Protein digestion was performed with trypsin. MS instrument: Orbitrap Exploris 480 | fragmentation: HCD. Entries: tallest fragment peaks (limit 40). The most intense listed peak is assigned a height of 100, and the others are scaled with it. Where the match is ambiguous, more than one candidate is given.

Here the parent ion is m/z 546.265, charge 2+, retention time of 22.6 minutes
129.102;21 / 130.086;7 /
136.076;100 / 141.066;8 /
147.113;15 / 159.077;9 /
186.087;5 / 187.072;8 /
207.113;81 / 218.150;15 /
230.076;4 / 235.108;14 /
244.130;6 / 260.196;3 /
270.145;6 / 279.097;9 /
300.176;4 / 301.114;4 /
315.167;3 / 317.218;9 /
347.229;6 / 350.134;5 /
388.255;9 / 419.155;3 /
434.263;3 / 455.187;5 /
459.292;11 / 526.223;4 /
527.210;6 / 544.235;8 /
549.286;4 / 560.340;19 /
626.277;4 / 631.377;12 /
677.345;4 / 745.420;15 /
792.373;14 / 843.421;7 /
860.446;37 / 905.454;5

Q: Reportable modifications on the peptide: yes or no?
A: The answer is no.

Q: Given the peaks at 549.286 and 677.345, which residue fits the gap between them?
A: Taking the difference yields 128.059, in agreement with glutamine (Q), residue mass 128.059.

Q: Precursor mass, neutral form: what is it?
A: Evaluating 2 × (m/z − 1.00728) gives 1090.515 Da.

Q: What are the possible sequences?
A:
  GEIDQSDSIK, probability 99%

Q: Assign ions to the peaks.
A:
ion	m/z
y1+	147.113
y2+	260.196
y3+	347.229
y5+	549.286
y6+	677.345
y7+	792.373
y8+	905.454
b2+	187.072
y1-H2O+	129.102
y1-NH3+	130.086
a2+	159.077

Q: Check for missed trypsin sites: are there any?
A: Missed sites: 0.

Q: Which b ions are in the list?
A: b2.

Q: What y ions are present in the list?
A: y1, y2, y3, y5, y6, y7 and y8.

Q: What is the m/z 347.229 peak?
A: The signal at m/z 347.229 is annotated y3+: the last 3 residues (SIK), charge 1+.